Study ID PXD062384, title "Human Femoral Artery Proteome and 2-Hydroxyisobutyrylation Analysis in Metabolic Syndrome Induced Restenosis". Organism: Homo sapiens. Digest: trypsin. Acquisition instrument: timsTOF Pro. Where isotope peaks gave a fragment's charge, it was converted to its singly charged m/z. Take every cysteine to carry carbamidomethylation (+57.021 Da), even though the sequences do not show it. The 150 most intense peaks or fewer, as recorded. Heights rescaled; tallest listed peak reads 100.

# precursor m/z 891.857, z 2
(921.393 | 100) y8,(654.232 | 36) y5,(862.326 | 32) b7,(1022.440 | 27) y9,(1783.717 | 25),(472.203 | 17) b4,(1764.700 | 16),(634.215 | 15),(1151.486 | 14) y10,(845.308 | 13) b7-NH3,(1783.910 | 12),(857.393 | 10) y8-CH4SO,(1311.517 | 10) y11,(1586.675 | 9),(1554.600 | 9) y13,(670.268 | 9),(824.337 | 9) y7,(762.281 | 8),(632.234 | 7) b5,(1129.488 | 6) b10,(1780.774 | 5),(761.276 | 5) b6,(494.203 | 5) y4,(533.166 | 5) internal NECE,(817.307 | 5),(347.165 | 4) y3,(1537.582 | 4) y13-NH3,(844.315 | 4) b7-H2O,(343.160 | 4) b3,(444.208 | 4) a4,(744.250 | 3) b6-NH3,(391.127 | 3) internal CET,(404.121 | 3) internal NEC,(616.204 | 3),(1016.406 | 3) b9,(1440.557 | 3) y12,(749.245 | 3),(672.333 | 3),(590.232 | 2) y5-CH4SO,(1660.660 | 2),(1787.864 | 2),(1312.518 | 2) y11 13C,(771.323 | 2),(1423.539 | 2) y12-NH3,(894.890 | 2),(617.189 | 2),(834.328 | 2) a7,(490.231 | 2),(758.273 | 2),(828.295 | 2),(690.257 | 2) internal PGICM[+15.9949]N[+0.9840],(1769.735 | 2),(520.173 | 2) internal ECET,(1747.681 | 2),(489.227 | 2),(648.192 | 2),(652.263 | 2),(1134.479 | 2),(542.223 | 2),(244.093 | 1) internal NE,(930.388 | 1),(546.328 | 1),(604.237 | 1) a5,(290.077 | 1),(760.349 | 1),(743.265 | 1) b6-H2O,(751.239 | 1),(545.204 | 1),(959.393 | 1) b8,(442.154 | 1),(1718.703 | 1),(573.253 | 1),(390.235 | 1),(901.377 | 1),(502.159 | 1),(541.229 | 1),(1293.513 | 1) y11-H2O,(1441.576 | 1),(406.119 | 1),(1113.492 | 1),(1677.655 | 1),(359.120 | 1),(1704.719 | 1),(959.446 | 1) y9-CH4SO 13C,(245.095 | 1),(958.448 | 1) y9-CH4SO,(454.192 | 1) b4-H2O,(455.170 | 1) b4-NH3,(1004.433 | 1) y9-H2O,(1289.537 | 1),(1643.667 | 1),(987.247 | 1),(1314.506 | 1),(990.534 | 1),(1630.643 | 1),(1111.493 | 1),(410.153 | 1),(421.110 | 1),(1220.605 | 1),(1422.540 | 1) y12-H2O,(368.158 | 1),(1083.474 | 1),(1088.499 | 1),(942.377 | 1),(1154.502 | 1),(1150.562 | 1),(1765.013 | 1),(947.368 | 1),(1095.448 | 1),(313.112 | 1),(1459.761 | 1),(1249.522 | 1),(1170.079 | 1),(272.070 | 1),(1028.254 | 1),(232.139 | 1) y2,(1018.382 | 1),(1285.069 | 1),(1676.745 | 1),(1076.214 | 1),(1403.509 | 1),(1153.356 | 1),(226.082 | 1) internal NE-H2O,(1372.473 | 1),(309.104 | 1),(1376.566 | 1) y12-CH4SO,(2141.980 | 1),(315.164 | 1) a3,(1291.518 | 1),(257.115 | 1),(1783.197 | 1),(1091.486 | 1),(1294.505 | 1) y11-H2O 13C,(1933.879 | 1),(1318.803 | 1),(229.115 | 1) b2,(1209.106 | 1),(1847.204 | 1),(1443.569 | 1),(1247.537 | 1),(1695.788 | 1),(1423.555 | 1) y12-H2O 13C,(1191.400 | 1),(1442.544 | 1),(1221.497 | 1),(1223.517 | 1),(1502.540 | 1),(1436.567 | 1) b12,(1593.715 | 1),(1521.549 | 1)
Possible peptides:
  DINECETPGICM[+15.9949]N[+0.9840]GR: strong
PTMs: oxidation on M12 and deamidation on N13 | Molecular formula: C68H111N21O29S3 | Monoisotopic mass: 1781.7019 Da | Cleavages seen: 12 of 14 | Source protein: Fibrillin-1 (FBN1, P35555) | Location: 613-627 | Order not fixed by the main ion series: D1-I2, G14-R15